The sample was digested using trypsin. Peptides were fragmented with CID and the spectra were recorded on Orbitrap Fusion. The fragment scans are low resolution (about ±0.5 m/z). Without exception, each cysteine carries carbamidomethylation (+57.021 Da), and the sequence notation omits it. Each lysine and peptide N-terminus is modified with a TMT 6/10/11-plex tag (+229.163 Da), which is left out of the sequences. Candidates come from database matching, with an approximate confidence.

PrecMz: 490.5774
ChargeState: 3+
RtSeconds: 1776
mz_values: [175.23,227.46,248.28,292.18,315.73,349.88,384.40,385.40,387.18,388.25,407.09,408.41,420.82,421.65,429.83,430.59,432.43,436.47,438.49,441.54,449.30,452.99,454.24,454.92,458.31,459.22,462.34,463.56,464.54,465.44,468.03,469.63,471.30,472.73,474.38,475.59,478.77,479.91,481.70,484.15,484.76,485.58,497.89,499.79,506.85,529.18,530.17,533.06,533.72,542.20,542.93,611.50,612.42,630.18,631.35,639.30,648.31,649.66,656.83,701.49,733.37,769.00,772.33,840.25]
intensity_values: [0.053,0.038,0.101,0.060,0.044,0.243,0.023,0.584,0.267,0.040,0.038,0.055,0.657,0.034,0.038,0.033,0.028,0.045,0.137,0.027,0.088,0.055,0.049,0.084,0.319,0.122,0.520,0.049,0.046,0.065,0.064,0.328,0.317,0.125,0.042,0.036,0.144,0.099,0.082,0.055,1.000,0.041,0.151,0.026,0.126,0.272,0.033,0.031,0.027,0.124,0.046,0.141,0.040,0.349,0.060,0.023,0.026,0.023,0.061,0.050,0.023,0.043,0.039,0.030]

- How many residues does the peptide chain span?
  The peptide has 12 residues.

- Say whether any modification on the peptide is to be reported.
  No, there is none to report.

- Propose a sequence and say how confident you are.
  #1 SHEDAATAAPDR, probability 99%

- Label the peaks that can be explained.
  {"y3": 387.18, "y4": 458.31, "y5": 529.18, "y6": 630.18, "y6²⁺": 315.73, "y8": 772.33, "b4²⁺": 349.88, "b6": 840.25, "b6²⁺": 420.82, "b7²⁺": 471.30, "b8²⁺": 506.85, "b9²⁺": 542.20, "b11²⁺": 648.31, "b7-H2O²⁺": 462.34, "b8-H2O²⁺": 497.89, "y11³⁺ or b5²⁺": 385.40, "prec-H2O³⁺": 484.76, "y3 isotope": 388.25, "y4 isotope": 459.22, "y5 isotope": 530.17, "y6 isotope": 631.35}

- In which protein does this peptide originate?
  Serine/arginine repetitive matrix protein 1 (PAPYR_3492, A0ABQ8UNQ5), residues 271 to 282.

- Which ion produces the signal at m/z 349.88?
  The peak at m/z 349.88 is assigned to b4²⁺, which represents the first 4 residues (SHED), charge 2+.

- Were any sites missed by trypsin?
  No.

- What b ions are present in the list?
  b4, b6, b7, b8, b9 and b11.